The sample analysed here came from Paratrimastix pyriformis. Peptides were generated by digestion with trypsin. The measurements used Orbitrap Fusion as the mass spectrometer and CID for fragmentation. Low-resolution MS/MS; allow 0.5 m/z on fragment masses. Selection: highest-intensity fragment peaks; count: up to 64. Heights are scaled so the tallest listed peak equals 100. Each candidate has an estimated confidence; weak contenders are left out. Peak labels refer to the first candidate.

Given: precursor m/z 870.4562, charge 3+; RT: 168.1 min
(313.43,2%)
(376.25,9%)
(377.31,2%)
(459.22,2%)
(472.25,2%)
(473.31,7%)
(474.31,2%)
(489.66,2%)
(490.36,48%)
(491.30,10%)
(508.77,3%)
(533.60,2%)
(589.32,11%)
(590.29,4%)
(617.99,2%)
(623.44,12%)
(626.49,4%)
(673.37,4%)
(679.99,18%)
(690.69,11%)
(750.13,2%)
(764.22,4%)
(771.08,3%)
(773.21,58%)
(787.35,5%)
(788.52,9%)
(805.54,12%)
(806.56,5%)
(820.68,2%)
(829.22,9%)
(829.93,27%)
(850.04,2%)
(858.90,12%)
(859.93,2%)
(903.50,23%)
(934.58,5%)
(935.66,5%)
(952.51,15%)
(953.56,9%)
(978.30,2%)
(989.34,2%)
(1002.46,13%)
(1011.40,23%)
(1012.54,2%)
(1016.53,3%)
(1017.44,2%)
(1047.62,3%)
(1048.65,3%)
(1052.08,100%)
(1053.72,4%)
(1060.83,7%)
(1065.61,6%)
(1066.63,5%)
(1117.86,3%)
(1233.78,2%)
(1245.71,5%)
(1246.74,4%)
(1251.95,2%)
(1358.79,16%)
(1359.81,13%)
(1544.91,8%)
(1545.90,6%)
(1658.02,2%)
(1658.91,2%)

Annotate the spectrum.
773.21 [b12^2+]; 490.36 [y2]; 903.50 [b7]; 1011.40 [b16^2+]; 679.99 [b11^2+]; 1358.79 [b11]; 952.51 [y6]; 1359.81 [b11 isotope]; 1002.46 [b16-H2O^2+ or b16-NH3^2+]; 805.54 [y5]; 623.44 [b10^2+]; 589.32 [y3]; 690.69 [y4]; 491.30 [y2 isotope]; 376.25 [y1]; 829.22 [b13^2+]; 953.56 [y6 isotope]; 1544.91 [b12]; 473.31 [b3]; 1545.90 [b12 isotope]; 1065.61 [y7]; 935.66 [y6-NH3]; 806.56 [y5 isotope]; 1245.71 [b10]; 934.58 [y6-H2O]; 590.29 [y3 isotope]; 1246.74 [b10 isotope]; 673.37 [b5]; 626.49 [y8^2+]; 1117.86 [b18^2+]; 1048.65 [y7-NH3]; 1047.62 [y7-H2O]; 1016.53 [b8]; 1658.02 [b13]; 377.31 [y1 isotope]; 1251.95 [y8]; 1658.91 [b13 isotope]; 1017.44 [b8 isotope]; 474.31 [b3 isotope]

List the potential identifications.
- [TMT6plex]-ADGSLDDLNDLWLFDTVNK[TMT6plex], firm

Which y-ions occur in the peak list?
y1, y2, y3, y4, y5, y6, y7 and y8.